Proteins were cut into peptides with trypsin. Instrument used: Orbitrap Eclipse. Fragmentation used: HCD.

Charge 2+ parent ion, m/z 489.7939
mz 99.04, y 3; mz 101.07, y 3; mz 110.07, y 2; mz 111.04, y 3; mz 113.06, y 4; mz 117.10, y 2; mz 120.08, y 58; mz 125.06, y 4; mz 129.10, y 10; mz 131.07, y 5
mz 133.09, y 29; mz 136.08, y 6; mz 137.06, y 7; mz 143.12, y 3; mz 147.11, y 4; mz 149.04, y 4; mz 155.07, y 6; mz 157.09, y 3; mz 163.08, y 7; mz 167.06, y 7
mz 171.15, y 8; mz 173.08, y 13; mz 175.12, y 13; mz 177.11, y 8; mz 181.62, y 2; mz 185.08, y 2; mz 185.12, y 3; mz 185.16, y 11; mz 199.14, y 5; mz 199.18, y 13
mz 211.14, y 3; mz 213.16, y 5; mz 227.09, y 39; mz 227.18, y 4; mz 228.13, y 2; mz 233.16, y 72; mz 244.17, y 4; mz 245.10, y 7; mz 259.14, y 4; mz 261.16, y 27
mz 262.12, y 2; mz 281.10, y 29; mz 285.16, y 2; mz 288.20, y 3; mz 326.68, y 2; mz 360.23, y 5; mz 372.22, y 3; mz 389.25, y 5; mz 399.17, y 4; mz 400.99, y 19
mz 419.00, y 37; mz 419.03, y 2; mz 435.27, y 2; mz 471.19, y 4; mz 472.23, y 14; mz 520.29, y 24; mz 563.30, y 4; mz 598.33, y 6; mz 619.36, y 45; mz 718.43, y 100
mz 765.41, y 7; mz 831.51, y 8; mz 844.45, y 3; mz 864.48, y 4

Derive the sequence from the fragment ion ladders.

Precursor neutral mass is 977.573 Da (m/z 489.7939, charge state 2+).

The y ions, taken from the C-terminus, build up from water plus a proton (19.018):
y1 175.12: +156.10 = R
y3 389.25: +214.13 = tentatively L/I + T, order unknown
y4 520.29: +131.04 = M
y5 619.36: +99.07 = V
y6 718.43: +99.07 = V
y7 831.51: +113.08 = L/I
MH+ minus the last y ion: 147.07 = F

The b-ion series, read from the N-terminus, with a start of 1.007 (one proton):
b2 261.16: +260.15 = tentatively F + L/I, order unknown
b3 360.23: +99.07 = V

Partial sequence: FLVVM<gap 214.13>R. L stands for leucine or isoleucine, which have the same mass.

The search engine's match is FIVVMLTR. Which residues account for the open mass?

- LT: calculated 214.132, observed 214.13
Peptide mass: 977.573 Da (calculated).

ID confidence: firm, 99%
Fragment annotation:
m/z 120.08: imm. F
m/z 171.15: int(VV-CO)
m/z 175.12: y1
m/z 185.16: int(IV-CO)
m/z 199.14: int(VV)
m/z 213.16: int(IV)
m/z 233.16: a2
m/z 259.14: y2-NH3
m/z 261.16: b2
m/z 360.23: b3
m/z 372.22: y3-NH3
m/z 389.25: y3
m/z 520.29: y4
m/z 619.36: y5
m/z 718.43: y6
m/z 831.51: y7